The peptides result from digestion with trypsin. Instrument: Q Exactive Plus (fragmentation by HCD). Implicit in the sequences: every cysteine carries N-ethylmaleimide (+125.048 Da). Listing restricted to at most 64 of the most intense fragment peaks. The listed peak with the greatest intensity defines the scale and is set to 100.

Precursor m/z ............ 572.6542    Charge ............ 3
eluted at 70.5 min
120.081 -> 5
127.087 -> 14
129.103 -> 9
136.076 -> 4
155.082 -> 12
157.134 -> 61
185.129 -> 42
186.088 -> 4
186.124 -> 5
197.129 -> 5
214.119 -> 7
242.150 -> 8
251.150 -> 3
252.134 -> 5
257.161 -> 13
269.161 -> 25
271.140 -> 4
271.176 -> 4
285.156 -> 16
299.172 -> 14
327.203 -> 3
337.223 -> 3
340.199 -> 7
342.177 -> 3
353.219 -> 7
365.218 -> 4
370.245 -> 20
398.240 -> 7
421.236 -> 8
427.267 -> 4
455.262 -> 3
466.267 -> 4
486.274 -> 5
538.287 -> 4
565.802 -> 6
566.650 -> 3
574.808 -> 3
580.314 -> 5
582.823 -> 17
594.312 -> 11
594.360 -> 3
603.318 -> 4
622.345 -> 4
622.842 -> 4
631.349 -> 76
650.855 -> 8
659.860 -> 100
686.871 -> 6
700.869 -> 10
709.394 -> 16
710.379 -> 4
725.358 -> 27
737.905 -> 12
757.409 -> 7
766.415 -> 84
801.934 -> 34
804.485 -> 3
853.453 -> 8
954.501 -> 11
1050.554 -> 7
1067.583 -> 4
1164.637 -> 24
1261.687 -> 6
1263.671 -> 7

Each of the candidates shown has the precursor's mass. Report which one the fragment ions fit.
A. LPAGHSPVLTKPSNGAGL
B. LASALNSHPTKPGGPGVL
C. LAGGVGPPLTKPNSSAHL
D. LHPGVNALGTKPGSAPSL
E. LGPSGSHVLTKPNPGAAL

(C)

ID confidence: 0.99
Peak labels:
* 659.860 = y13++
* 766.415 = y16++
* 631.349 = y12++
* 157.134 = a2
* 185.129 = b2
* 801.934 = y17++
* 725.358 = y7
* 269.161 = y2
* 1164.637 = y11
* 370.245 = a5
* 582.823 = y11++
* 709.394 = y14++
* 285.156 = int. AGGV
* 299.172 = b4
* 127.087 = int. GP-CO
* 737.905 = y15++
* 155.082 = int. GP
* 954.501 = y9
* 242.150 = b3
* 650.855 = y13-H2O++
* 853.453 = y8
* 340.199 = y3
* 757.409 = y16-H2O++
* 398.240 = b5
* 214.119 = y4++
* 1050.554 = y10-NH3
* 1261.687 = y12
* 252.134 = int. GPP
* 186.088 = int. AGG
* 427.267 = a6
* 271.140 = int. GGVG
* 622.842 = y12-NH3++
* 365.218 = int. GPPL
* 1067.583 = y10
* 271.176 = a4
* 622.345 = y12-H2O++
* 327.203 = int. TKP
* 251.150 = y2-H2O
* 455.262 = b6
* 566.650 = p-H2O+++